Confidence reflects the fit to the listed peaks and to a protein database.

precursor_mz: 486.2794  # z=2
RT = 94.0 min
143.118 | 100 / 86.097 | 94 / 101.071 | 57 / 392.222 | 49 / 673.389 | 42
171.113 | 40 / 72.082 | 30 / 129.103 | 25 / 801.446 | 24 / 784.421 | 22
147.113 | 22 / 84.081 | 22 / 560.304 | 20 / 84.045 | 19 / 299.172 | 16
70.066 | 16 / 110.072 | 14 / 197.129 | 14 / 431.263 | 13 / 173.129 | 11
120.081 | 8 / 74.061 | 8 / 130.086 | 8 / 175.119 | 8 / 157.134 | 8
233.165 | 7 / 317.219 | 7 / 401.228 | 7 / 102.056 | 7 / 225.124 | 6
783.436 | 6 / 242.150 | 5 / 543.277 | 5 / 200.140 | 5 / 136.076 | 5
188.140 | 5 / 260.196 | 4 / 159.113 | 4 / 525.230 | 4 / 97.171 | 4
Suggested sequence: GLQLENGLK (confidence 0.99)
Mods: none | Formula: C42H74N12O14 | Monoisotopic mass: 970.5447 Da | Share of listed intensity explained: 80% | Backbone bonds with an ion: 7 of 8 | Protein's organism: Drosophila melanogaster | Stretches of unproven order: G1-L2
Annotation: imm E-H2O = 84.045, imm K-NH3 = 84.081, imm L/I = 86.097, imm Q = 101.071, imm E = 102.056, y1-H2O = 129.103, y1-NH3 = 130.086, a2 = 143.118, y1 = 147.113, b2 = 171.113, int(LQ) = 242.150, y2 = 260.196, b3 = 299.172, y3 = 317.219, y7-H2O 2+ = 392.222, y7 2+ = 401.228, y4 = 431.263, y5-NH3 = 543.277, y5 = 560.304, y6 = 673.389, y7-H2O = 783.436, y7-NH3 = 784.421, y7 = 801.446

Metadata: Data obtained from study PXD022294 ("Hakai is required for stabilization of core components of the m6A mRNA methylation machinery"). The biological material was derived from Drosophila melanogaster. enzyme=trypsin. Spectra were recorded on Q Exactive Plus using HCD fragmentation.